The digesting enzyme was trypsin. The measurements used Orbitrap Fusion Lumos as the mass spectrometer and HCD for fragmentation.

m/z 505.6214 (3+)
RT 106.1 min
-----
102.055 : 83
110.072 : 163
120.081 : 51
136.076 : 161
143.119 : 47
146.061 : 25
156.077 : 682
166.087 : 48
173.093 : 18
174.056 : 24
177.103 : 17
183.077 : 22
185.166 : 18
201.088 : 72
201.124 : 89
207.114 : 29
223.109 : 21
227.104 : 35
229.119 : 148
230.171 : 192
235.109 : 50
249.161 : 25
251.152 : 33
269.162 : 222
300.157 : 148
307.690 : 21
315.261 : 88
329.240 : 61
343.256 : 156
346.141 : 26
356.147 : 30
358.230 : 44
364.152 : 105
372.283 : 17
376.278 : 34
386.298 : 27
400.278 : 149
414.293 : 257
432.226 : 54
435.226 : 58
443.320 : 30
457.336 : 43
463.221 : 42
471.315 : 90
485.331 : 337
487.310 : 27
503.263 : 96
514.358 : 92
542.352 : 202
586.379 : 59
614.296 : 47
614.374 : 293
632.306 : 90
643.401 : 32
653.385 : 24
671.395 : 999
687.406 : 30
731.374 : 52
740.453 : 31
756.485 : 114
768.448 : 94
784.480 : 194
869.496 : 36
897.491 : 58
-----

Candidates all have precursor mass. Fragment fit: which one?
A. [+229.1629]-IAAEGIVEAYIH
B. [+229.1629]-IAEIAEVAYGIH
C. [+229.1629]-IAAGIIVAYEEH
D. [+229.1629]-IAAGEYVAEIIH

Selected: A, [+229.1629]-IAAEGIVEAYIH.

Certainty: confident, 99%
Interpreted peaks: 156.077 [y1] | 269.162 [y2] | 432.226 [y3] | 503.263 [y4] | 632.306 [y5] | 731.374 [y6] | 343.256 [b1] | 414.293 [b2] | 485.331 [b3] | 614.374 [b4] | 671.395 [b5] | 784.480 [b6] | 251.152 [y2-H2O] | 614.296 [y5-H2O] | 653.385 [b5-H2O] | 315.261 [a1] | 386.298 [a2] | 457.336 [a3] | 586.379 [a4] | 643.401 [a5] | 756.485 [a6] | 173.093 [int(AE-CO)] | 183.077 [int(AE-H2O)] | 201.088 [int(AE)] | 201.124 [int(VE-CO)] | 207.114 [int(AY-CO)] | 229.119 [int(VE)] | 235.109 [int(AY)] | 300.157 [int(EGI)] | 346.141 [int(EAY-H2O)] | 364.152 [int(EAY)] | 463.221 [int(VEAY)] | 102.055 [imm E] | 110.072 [imm H] | 136.076 [imm Y] | 230.171 [cleaved tag]